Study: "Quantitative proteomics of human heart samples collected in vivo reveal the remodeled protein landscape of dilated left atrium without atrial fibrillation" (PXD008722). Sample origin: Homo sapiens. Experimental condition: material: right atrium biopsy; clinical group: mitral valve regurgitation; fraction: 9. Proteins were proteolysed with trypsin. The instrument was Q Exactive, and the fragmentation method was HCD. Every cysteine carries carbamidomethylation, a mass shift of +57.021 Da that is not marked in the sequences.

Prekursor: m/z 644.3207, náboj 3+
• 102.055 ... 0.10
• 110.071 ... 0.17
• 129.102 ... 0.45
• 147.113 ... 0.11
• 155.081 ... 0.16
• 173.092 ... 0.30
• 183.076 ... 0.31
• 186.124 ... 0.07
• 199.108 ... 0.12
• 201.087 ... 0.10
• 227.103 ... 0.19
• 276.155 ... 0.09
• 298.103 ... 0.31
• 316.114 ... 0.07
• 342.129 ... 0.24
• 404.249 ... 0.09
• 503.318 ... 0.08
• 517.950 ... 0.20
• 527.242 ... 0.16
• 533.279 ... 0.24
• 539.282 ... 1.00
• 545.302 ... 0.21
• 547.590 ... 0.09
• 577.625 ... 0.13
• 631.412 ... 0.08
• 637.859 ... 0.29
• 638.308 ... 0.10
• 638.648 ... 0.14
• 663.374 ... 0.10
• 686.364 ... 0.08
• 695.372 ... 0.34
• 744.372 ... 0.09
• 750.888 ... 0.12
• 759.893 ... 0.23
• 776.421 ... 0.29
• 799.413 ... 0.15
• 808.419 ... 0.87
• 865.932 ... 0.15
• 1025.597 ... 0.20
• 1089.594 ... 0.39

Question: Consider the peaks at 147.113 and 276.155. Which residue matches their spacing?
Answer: The gap equals 129.042 and corresponds to glutamate (E), which has a residue mass of 129.043.

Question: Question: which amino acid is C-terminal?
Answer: That is lysine (K).

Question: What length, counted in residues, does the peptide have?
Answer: Peptide length = 17 residues.

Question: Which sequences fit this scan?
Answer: EADPEDGKPVM[Oxidation]DKVKEK (99%)

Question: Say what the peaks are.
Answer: 147.11 (y1); 276.16 (y2); 404.25 (y3); 503.32 (y4); 631.41 (y5); 1089.59 (y9); 545.30 (y9++); 637.86 (y11++); 695.37 (y12++); 759.89 (y13++); 808.42 (y14++); 539.28 (y14+++); 865.93 (y15++); 577.63 (y15+++); 201.09 (b2); 316.11 (b3); 129.10 (y1-H2O); 1025.60 (y9-CH4SO); 663.37 (y12-CH4SO++); 686.36 (y12-H2O++); 750.89 (y13-H2O++); 776.42 (y14-CH4SO++); 799.41 (y14-H2O++); 183.08 (b2-H2O); 298.10 (b3-H2O); 102.06 (a1); 173.09 (a2); 638.31 (parent-H2O+++); 638.65 (parent-NH3+++); 186.12 (internal GK); 199.11 (internal PE-CO); 227.10 (internal PE); 342.13 (internal DPE); 527.24 (internal PEDGK)